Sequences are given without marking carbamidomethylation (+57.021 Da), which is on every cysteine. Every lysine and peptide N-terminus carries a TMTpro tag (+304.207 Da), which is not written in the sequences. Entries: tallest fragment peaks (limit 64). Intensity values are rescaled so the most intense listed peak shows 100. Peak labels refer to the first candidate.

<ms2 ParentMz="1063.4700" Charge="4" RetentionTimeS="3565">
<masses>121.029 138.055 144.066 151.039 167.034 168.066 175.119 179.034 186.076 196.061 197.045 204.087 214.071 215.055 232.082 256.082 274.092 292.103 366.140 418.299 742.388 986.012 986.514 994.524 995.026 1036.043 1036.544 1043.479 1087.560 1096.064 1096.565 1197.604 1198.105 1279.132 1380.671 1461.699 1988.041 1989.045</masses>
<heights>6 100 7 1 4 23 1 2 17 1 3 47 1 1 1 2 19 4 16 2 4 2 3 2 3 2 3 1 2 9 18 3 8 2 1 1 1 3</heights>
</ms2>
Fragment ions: y1 +R at 175.119, y5 at 742.388, y8 +GED at 1043.479, b1 +L at 418.299, HexNAc fragment oxonium at 138.055, HexNAc fragment oxonium at 144.066, HexNAc-2H2O oxonium at 168.066, HexNAc-H2O oxonium at 186.076, HexNAc oxonium at 204.087, NeuAc-H2O oxonium at 274.092, NeuAc oxonium at 292.103, HexHexNAc oxonium at 366.140, Y0++ at 994.524, Y1++ at 1096.064, Y2++ at 1197.604, Y0 at 1988.041, Y0++ iso1 at 995.026, Y1++ iso1 at 1096.565, Y0 iso1 at 1989.045
Best hit: LANLTQGEDQYYLR plus an N-glycan near 2263 Da; its composition is open - 90%

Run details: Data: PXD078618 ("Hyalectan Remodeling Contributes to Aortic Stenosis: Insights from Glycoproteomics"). This sample is of Homo sapiens origin. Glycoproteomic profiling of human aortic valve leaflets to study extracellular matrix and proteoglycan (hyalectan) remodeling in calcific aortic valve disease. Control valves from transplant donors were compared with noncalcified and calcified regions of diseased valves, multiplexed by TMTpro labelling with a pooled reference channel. Sample details: material: aortic valve leaflet; extract: guanidine HCl extract, glycopeptide enriched (HILIC-Z); multiplexed groups: control valve, noncalcified and calcified regions of diseased valve, pooled reference. The proteins were cleaved with trypsin. Instrument: Orbitrap Ascend (fragmentation by HCD).